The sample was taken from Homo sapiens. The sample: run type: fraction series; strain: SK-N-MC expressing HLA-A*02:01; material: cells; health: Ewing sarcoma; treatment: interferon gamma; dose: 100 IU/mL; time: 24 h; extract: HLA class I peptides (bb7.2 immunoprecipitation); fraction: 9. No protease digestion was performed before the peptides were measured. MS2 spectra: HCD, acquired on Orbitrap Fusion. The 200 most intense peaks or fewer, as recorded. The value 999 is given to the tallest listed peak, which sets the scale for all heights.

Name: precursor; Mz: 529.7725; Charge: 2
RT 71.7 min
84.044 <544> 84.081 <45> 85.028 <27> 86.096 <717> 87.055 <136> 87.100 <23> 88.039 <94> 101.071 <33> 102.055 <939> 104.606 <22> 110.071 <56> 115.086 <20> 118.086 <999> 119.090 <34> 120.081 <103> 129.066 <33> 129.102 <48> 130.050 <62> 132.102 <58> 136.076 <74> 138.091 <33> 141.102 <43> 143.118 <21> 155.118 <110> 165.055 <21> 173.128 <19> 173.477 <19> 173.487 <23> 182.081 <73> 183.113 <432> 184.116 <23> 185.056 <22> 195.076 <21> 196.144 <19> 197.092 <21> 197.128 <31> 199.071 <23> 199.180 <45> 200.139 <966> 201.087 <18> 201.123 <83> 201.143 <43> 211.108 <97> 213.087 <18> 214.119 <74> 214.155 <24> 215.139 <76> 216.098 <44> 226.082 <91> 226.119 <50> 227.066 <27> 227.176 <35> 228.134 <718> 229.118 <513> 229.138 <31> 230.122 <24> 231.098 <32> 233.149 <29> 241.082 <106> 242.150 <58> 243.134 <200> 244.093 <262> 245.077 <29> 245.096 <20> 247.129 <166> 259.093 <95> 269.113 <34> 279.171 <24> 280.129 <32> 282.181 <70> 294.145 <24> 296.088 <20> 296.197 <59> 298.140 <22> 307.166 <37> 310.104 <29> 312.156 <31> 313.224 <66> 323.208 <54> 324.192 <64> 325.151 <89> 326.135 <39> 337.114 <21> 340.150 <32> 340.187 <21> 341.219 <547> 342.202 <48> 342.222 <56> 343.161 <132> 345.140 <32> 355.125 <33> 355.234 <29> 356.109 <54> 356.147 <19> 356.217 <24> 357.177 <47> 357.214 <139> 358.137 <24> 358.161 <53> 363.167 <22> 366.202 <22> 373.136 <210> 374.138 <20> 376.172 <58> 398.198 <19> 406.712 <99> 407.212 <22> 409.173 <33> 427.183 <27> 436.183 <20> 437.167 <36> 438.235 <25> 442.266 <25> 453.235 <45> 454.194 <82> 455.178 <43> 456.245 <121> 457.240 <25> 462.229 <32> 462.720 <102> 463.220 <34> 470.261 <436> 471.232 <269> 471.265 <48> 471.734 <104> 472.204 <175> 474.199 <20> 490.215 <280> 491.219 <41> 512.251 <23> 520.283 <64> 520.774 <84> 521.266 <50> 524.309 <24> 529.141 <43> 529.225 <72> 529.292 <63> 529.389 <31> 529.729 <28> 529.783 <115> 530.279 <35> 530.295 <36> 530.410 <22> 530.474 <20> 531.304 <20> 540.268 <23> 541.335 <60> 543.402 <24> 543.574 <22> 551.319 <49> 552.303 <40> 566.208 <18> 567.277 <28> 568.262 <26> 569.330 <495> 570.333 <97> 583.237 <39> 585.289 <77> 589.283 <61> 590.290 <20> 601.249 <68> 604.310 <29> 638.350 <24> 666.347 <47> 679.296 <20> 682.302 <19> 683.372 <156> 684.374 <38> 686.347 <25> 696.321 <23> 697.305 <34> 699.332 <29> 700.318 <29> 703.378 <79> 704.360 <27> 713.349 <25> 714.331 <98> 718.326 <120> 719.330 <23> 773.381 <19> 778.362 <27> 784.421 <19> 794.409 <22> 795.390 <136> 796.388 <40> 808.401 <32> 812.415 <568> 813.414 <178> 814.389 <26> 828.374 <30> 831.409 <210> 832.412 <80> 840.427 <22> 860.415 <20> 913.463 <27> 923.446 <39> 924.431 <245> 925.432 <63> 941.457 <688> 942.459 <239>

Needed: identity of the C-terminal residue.
Valine, V.

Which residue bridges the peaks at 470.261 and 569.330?
It works out to 99.069, which fits valine (V) (residue mass 99.068).

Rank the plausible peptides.
1. NLIEVNEEV | 99%

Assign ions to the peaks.
imm(E-H2O) 84.044, imm(L/I) 86.096, a1 87.055, imm(L/I) iso1 87.100, imm(E) 102.055, y1 118.086, y1 iso1 119.090, internal-LI-CO 199.180, a2 200.139, a2 iso1 201.143, b2-NH3 211.108, internal-VN 214.119, internal-IE-CO 215.139, internal-NE-CO 216.098, internal-NE-H2O 226.082, internal-LI 227.176, b2 228.134, y2-H2O 229.118, b2 iso1 229.138, y2-H2O iso1 230.122, internal-EE-CO 231.098, internal-EE-H2O 241.082, internal-IE 243.134, internal-NE 244.093, internal-NE iso1 245.096, y2 247.129, internal-EE 259.093, a3 313.224, b3-H2O 323.208, b3-NH3 324.192, internal-EVN-H2O 325.151, b3 341.219, internal-IEV 342.202, b3 iso1 342.222, internal-EVN 343.161, internal-NEE-H2O 355.125, internal-LIE 356.217, y3-H2O 358.161, internal-NEE 373.136, internal-NEE iso1 374.138, y3 376.172, a4 442.266, b4-NH3 453.235, internal-IEVN 456.245, b4 470.261, b4 iso1 471.265, y4-H2O 472.204, y4 490.215, y4 iso1 491.219, a5 541.335, b5-H2O 551.319, b5-NH3 552.303, b5 569.330, b5 iso1 570.333, y5 589.283, y5 iso1 590.290, b6-NH3 666.347, b6 683.372, b6 iso1 684.374, y6-H2O 700.318, y6 718.326, y6 iso1 719.330, a7 784.421, b7-H2O 794.409, b7-NH3 795.390, b7-NH3 iso1 796.388, b7 812.415, b7 iso1 813.414, y7-NH3 814.389, y7 831.409, y7 iso1 832.412, a8 913.463, b8-H2O 923.446, b8-NH3 924.431, b8-NH3 iso1 925.432, b8 941.457, b8 iso1 942.459

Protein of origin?
Vacuolar fusion protein CCZ1 homolog (CCZ1, P86791), residues 459 to 467.